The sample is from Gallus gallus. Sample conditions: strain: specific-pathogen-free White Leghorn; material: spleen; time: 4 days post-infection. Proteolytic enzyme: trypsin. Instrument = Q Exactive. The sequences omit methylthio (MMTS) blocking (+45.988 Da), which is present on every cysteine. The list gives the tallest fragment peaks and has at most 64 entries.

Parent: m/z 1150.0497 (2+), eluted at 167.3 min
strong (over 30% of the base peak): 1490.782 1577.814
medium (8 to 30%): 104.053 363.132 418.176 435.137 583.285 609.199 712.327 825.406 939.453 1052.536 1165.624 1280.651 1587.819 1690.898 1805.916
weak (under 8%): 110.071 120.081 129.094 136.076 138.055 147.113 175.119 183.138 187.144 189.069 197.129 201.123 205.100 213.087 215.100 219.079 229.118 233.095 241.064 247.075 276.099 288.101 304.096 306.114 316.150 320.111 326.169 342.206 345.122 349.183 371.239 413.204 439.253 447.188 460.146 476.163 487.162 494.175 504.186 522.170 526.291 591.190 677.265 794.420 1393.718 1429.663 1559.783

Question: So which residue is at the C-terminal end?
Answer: R, arginine.

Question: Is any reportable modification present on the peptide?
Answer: Modifications to report: none.

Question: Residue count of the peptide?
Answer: It has 21 residues.

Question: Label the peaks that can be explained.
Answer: 175.119 y1+; 349.183 y3+; 583.285 y5+; 712.327 y6+; 825.406 y7+; 939.453 y8+; 1052.536 y9+; 1165.624 y10+; 1280.651 y11+; 1393.718 y12+; 1490.782 y13+; 1577.814 y14+; 1690.898 y15+; 1805.916 y16+; 306.114 b3+; 363.132 b4+; 494.175 b5+; 609.199 b6+; 288.101 b3-H2O+; 345.122 b4-H2O+; 476.163 b5-H2O+; 591.190 b6-H2O+; 189.069 internal MG; 201.123 internal IS; 219.079 internal SM; 229.118 internal DI; 247.075 internal MD; 276.099 internal SMG; 304.096 internal GMD; 316.150 internal DIS; 320.111 internal MGM; 326.169 internal PID; 413.204 internal DISP; 435.137 internal MGMD; 439.253 internal PIDL; 447.188 internal MDIS; 104.053 immonium M; 120.081 immonium F

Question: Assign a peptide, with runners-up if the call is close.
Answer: SSMGMDISPIDLINIESFSSR, 0.99

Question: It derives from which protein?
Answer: Nucleolar protein 56 (RCJMB04_2i9, Q5ZMD0), residues 250 to 270 (not unique: other genes encoding it, 1).

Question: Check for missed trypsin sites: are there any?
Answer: The peptide contains none.